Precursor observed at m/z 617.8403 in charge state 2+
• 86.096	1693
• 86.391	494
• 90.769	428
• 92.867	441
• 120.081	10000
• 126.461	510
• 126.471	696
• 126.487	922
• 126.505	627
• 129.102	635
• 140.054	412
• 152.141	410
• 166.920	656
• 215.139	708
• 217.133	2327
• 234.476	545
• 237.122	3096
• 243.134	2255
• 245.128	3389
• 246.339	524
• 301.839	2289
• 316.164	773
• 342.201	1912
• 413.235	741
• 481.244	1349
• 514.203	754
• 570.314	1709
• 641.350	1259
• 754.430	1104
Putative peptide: LEVLDIAPFFA [firm]
PTMs: none; Error: +1.2 ppm; Explained intensity: 73%; Source protein: ribose-phosphate diphosphokinase (SMACR_03966, A0A8S8ZYG5); Cleavage: one end was not made by the enzyme
Assignments: {"237.122": "y_2 +FA", "481.244": "y_4 +PF", "243.134": "b_2 +LE", "342.201": "b_3 +V", "570.314": "b_5 +LD", "754.430": "b_7 +IA", "215.139": "a_2", "217.133": "internal-PF-28", "245.128": "internal-PF", "316.164": "internal-APF", "413.235": "internal-LDIA", "86.096": "imm. L/I", "120.081": "imm. F"}

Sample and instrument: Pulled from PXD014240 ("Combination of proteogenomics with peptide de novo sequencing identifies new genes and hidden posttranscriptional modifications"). Taxon: Sordaria macrospora. Sample details: strain: R19027 (wild type); genotype: wild type; genome: PRJNA391581; material: mycelium; time: 7 days; medium: BMM liquid medium; method: trypsin digestion, pH 8. For digestion, trypsin was used.